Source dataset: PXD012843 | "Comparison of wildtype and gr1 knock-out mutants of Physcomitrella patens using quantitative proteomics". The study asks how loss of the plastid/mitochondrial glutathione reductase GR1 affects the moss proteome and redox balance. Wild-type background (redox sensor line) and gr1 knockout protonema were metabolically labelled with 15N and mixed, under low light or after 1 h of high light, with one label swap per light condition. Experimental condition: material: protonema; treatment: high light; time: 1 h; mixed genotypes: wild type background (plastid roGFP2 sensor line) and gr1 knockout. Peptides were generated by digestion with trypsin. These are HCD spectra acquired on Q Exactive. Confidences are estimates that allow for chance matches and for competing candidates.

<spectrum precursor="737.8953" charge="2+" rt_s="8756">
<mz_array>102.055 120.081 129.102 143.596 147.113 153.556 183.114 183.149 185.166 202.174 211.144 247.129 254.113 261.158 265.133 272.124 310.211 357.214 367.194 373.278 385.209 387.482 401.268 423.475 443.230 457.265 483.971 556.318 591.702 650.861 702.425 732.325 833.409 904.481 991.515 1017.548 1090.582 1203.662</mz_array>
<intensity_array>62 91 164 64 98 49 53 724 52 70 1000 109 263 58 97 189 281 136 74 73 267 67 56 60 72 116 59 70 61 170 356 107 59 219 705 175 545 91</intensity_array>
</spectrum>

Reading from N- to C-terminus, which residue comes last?
Residue: lysine (K).

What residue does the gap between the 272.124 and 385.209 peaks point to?
gap=113.085; residue=leucine or isoleucine (L/I); residue mass=113.084

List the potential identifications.
- SSPLVSSDPTMLLK [99%]

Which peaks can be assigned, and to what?
129.10 y1-H2O | 147.11 y1 | 183.15 int(PL-CO) | 211.14 int(PL) | 254.11 b3-H2O | 272.12 b3 | 310.21 int(PLV) | 357.21 a4 | 367.19 b4-H2O | 373.28 y3 | 385.21 b4 | 443.23 int(PTML) | 556.32 int(PTMLL) | 650.86 y12++ | 702.43 y6 | 904.48 y8 | 991.52 y9 | 1090.58 y10 | 1203.66 y11

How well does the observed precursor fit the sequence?
That is an error of +0.8 ppm, since the calculated m/z is 737.8947.

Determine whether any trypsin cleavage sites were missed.
No, none.

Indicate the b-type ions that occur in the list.
b3 and b4.